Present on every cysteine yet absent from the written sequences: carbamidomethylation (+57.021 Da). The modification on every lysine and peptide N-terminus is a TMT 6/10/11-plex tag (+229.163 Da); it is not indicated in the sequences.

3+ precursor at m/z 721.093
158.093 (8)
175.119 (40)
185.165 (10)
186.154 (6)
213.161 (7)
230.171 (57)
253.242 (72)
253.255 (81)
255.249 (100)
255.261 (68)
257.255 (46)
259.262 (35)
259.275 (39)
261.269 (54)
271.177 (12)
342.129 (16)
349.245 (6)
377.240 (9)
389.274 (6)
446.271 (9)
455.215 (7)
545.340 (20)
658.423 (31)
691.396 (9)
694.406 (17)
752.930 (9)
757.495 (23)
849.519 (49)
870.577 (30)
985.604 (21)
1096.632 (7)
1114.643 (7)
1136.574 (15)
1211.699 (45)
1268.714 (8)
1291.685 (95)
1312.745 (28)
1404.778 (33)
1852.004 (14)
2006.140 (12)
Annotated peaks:
* 175.119 = y_1+ +R
* 446.271 = y_4+ +SAL
* 545.340 = y_5+ +V
* 658.423 = y_6+ +I
* 757.495 = y_7+ +V
* 870.577 = y_8+ +I
* 985.604 = y_9+ +D
* 1114.643 = y_10+ +E
* 1211.699 = y_11+ +P
* 1312.745 = y_12+ +T
* 377.240 = b_1+ +F
* 849.519 = b_3+ +KD
* 1291.685 = b_7+
* 1404.778 = b_8+ +I
* 158.093 = y_1-NH3+
* 271.177 = y_2-NH3+
* 1096.632 = y_10-H2O+
* 349.245 = a_1+
* 185.165 = int IV-CO
* 213.161 = int IV
* 342.129 = int PED
* 455.215 = int PEDI
* 230.171 = tag ion
Peptide candidates:
1) FKDTPEDIVIVSALR - very strong
Modified residues: only the fixed ones | Elemental formula: C93[13C]8H167N21[15N]2O28 | Calculated mass: 2160.2560 Da | Explained intensity: 49% | Cleavages seen: 11 of 14 | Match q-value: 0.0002 | Measured neutral mass: 2160.257 Da

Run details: Species: Mytilus galloprovincialis. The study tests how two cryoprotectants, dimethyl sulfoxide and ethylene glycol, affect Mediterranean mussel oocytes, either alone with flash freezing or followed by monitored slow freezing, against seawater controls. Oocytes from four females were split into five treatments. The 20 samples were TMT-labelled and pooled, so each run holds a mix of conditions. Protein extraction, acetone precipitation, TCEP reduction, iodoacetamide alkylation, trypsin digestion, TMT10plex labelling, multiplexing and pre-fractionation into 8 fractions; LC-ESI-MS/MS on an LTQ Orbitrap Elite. Sample conditions: material: oocytes; multiplexed conditions: seawater control, DMSO 1.5 M, ethylene glycol 1.5 M, each cryoprotectant with flash freezing or monitored slow freezing; fraction: 6. The digestion used trypsin. Instrument for these spectra: LTQ Orbitrap Elite.